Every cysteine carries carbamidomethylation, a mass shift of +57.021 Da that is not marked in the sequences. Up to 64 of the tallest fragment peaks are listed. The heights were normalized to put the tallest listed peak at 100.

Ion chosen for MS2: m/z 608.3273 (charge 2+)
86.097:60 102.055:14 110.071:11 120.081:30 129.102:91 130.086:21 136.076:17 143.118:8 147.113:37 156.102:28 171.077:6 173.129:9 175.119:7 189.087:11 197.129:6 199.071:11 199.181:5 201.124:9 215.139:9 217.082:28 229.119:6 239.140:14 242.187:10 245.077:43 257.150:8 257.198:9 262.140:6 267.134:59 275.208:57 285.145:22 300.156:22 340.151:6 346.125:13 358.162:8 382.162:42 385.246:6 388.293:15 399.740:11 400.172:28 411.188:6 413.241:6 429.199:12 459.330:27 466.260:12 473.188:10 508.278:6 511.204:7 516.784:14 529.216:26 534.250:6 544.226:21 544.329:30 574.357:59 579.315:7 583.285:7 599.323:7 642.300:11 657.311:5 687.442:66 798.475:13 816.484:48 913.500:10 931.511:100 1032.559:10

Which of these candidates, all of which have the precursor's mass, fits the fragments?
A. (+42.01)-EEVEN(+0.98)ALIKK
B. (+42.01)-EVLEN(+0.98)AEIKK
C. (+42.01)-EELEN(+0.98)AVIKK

A. Ion matches (b and y): 7 for A, 3 for B and 3 for C.

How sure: very high
Labelled peaks: 86.097 (imm(L/I)), 102.055 (imm(E)), 129.102 (y1-H2O), 130.086 (y1-NH3), 147.113 (y1), 257.198 (y2-H2O), 275.208 (y2), 300.156 (int. N(+0.98)AL), 340.151 (int. EVE-H2O), 358.162 (int. EVE), 382.162 (b3-H2O), 388.293 (y3), 399.740 (y7-H2O^2+), 400.172 (b3), 413.241 (int. N(+0.98)ALI), 429.199 (int. EN(+0.98)AL), 473.188 (int. EVEN(+0.98)), 511.204 (b4-H2O), 529.216 (b4), 599.323 (prec-H2O^2+), 687.442 (y6), 798.475 (y7-H2O), 816.484 (y7)